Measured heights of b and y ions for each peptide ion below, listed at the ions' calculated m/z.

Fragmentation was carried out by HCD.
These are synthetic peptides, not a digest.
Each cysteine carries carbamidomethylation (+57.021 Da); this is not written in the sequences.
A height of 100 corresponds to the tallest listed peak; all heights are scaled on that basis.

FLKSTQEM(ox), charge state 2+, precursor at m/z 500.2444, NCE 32
166.0532,100 y(1)
261.1598,18 b(2)
295.0958,22 y(2)
389.2547,6 b(3)
423.1544,6 y(3)
476.2867,9 b(4)
524.2021,5 y(4)
577.3344,8 b(5)
705.3930,13 b(6)
739.3291,88 y(6)
834.4356,17 b(7)
852.4131,25 y(7)

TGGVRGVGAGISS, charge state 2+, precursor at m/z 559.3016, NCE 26
106.0499,5 y(1)
159.0764,2 b(2)
193.0819,100 y(2)
216.0979,2 b(3)
306.1660,3 y(3)
315.1663,2 b(4)
363.1874,3 y(4)
378.2116,2 b(9)^2+
406.7223,18 b(10)^2+
434.2245,1 y(5)
463.2643,28 b(11)^2+
471.2674,3 b(5)
491.2460,5 y(6)
506.7803,43 b(12)^2+
627.3573,12 b(7)
684.3787,3 b(8)
755.4158,12 b(9)
803.4370,2 y(9)
812.4373,47 b(10)
925.5214,61 b(11)
1012.5534,1 b(12)

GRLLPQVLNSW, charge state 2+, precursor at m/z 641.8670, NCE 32
205.0972,48 y(1)
214.1299,5 b(2)
269.1790,2 b(5)^2+
292.1292,65 y(2)
327.2139,10 b(3)
333.2083,18 b(6)^2+
382.7425,24 b(7)^2+
406.1721,9 y(3)
439.2845,8 b(8)^2+
440.2980,73 b(4)
496.3060,3 b(9)^2+
519.2562,4 y(4)
537.3508,3 b(5)
539.8220,11 b(10)^2+
618.3246,2 y(5)
665.4093,66 b(6)
764.4777,100 b(7)
843.4359,12 y(7)
877.5618,83 b(8)
991.6047,71 b(9)
1078.6367,31 b(10)